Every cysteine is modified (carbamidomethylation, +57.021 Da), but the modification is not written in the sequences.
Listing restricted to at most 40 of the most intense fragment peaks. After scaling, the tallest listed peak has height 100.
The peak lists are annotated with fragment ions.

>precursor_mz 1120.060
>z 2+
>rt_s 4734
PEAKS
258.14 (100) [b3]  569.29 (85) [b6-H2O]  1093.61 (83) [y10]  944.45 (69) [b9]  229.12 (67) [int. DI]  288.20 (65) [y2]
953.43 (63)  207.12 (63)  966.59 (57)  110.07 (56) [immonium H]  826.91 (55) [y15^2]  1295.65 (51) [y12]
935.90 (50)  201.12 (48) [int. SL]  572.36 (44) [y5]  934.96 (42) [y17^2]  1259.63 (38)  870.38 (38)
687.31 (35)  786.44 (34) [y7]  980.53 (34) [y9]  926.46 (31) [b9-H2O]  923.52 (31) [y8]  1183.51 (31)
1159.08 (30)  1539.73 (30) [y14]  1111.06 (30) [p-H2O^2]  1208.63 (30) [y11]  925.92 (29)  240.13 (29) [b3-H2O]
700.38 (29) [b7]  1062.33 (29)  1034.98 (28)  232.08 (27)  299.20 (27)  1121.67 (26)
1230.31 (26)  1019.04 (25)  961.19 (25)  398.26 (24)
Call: LGSLTDIEDSDLGHVDAVNIR (99%)
Elemental formula: C94H155N27O36 | Calculated mass: 2238.1128 Da | Cleavages seen: 12 of 20 | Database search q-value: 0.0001 | Observed mass: 2238.105 Da

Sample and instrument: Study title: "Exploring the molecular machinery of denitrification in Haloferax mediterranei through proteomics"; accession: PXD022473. The sample is from Haloferax mediterranei ATCC 33500. The sample: strain: R-4 (ATCC 33500); material: membrane fraction (detergent micelles); genotype: wild type; treatment: anaerobic with 50 mM nitrate (denitrifying); time: 6 days anaerobic incubation; medium: 20% salt water with 0.5% yeast extract; extract: Triton X-100 solubilised membrane proteins; method: reversed-phase peptide LC, positive ESI QTOF, Auto MS/MS. Digest: trypsin. How were the ions fragmented? By CID.